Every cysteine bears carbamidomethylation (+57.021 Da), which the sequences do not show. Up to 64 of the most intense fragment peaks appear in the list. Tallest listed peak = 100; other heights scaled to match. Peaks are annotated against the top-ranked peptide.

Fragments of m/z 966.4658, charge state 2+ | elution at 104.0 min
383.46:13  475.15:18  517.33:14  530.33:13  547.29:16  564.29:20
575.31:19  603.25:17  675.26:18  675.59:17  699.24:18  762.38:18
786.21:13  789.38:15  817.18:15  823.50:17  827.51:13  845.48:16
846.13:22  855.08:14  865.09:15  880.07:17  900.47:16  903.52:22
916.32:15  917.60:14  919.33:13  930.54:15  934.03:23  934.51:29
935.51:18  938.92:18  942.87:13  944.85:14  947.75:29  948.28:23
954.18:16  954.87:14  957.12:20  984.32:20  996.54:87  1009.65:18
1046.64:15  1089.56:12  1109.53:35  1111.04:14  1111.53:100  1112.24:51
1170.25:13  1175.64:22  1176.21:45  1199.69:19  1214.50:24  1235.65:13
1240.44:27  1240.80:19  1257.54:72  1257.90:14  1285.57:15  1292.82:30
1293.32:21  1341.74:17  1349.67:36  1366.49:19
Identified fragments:
ion	m/z
y(5)	517.33
y(7) +NM	762.38
y(9) +SF	996.54
y(10) +I	1109.53
y(11) +M	1240.44
y(12) +T	1341.74
b(7)	823.50
b(6)-NH3	675.26
Candidate: ILYNSTMISFNMAEAAR - very likely, 90%
Chemical formula: C84H134N22O26S2
Mass error: -5.7 ppm
Intensity explained: 16%
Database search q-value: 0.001
From protein: NAD-dependent epimerase/dehydratase domain-containing protein (AB1Y20_003681, A0AB34J5H8)
Protein's organism: Prymnesium parvum

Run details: The sample was prepared from Prymnesium parvum. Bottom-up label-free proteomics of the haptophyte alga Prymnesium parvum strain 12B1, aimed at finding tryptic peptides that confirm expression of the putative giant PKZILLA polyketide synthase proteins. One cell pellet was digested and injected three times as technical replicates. Sample details: strain: 12B1; material: lyophilized cell pellet; extract: tryptic peptides (urea/SDS lysate). Protein cleavage by trypsin. The instrument in this experiment was Orbitrap Fusion; ions were fragmented by CID. Fragments were measured at unit resolution, so match them within 0.5 m/z.